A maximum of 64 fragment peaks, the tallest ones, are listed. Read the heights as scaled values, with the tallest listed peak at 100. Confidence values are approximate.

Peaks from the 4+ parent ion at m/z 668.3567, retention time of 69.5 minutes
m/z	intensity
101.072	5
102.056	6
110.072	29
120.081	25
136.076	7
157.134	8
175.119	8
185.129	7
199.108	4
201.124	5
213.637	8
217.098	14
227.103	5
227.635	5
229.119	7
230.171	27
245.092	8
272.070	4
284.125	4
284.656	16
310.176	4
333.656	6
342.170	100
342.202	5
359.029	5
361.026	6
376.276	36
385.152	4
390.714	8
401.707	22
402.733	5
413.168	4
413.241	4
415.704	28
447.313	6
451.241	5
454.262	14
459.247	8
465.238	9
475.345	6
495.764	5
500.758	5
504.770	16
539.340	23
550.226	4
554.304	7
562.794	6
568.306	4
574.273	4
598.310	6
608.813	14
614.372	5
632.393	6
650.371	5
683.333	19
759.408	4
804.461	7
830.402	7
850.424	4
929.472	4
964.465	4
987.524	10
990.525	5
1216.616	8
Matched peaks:
101.072  imm(Q)
102.056  imm(E)
110.072  imm(H)
120.081  imm(F)
136.076  imm(Y)
157.134  internal AI-CO
185.129  internal AI
199.108  internal PE-CO
201.124  internal LD-CO
227.103  internal PE
227.635  b2^2+
229.119  internal LD
230.171  intact tag
284.125  internal PEG
284.656  b3^2+
333.656  b4-NH3^2+
342.170  b4^2+
342.202  internal ILD
376.276  y1
402.733  y4^2+
413.168  internal PEGE
413.241  internal AILD
415.704  b5^2+
454.262  b2
465.238  b6^2+
495.764  y6^2+
500.758  b7^2+
539.340  y2
550.226  internal PEGEH
568.306  b3
608.813  y8^2+
650.371  y3-NH3
683.333  b4
804.461  y4
830.402  b5
929.472  b6
990.525  y6
1216.616  y8
Call: (tmt)-SHNDFVAILDLPEGEHQYK(tmt)
How sure: 99%
Modifications: a TMT 6/10/11-plex tag on the N-terminus and a TMT 6/10/11-plex tag on K19
Molecular formula: C115[13C]8H186N28[15N]2O36
Monoisotopic mass: 2669.3855 Da
Precursor mass error: +4.6 ppm
Bonds covered: 11 of 18
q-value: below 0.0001
Protein: 5'-AMP-activated protein kinase subunit beta-2 (Prkab2, Q6PAM0)
Residues: 107-125
Organism: Mus musculus

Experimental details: This one is from Mus musculus. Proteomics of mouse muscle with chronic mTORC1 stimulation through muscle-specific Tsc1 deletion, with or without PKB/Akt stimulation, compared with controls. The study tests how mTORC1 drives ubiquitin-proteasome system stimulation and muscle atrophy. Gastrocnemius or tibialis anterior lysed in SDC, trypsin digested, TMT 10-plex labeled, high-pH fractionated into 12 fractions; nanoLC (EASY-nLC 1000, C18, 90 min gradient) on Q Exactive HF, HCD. Recorded for this sample: material: skeletal muscle. Peptides were produced with trypsin as the protease. Instrument: Q Exactive HF.